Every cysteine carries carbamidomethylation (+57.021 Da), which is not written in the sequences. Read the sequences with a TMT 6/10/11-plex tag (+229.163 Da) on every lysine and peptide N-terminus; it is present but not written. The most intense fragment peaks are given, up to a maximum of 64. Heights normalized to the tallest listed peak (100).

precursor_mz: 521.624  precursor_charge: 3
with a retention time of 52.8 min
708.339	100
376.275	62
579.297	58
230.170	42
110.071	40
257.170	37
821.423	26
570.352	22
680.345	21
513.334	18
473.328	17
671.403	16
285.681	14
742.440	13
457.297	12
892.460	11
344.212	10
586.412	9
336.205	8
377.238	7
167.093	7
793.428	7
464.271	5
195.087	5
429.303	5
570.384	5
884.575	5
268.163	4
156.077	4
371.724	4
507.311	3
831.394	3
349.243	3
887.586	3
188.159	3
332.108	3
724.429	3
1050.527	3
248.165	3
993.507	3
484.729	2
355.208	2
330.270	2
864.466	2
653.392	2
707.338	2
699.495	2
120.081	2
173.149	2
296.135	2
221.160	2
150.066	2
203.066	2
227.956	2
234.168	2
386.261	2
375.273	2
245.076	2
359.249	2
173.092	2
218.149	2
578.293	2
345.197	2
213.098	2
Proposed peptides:
1) FSDEIATGHK 99%
Elemental formula: C64[13C]8H113N15[15N]2O21
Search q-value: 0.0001
Protein match: Restin homolog (CLIP-190, Q9VJE5)
Location: 996-1005
Species: Drosophila melanogaster
Annotated peaks: imm H (110.071), imm F (120.081), int GH-CO (167.093), int AT (173.092), int GH (195.087), int SD (203.066), tag ion (230.170), int DE (245.076), y2(2+) (257.170), y3(2+) (285.681), int TGH (296.135), int SDE (332.108), y4(2+) (336.205), a1 (349.243), y1-NH3 (359.249), y5(2+) (371.724), y1 (376.275), b1 (377.238), b2 (464.271), y2 (513.334), y3 (570.352), b3 (579.297), y4-H2O (653.392), y4 (671.403), a4 (680.345), b4 (708.339), y5-H2O (724.429), y5 (742.440), a5 (793.428), b5 (821.423), a6 (864.466), b6 (892.460), b7 (993.507), b8 (1050.527)

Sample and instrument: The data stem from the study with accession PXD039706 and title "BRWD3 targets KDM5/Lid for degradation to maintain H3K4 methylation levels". Sample species: Drosophila melanogaster. Recorded for this sample: material: embryos; time: 18-24 h after egg laying; extract: anti-HA immunoprecipitation; mixed conditions: BRWD3-HA IP and Oregon-R control IP, 3 replicates each. Digestion protease: trypsin. MS/MS on Orbitrap Fusion, fragmentation by HCD.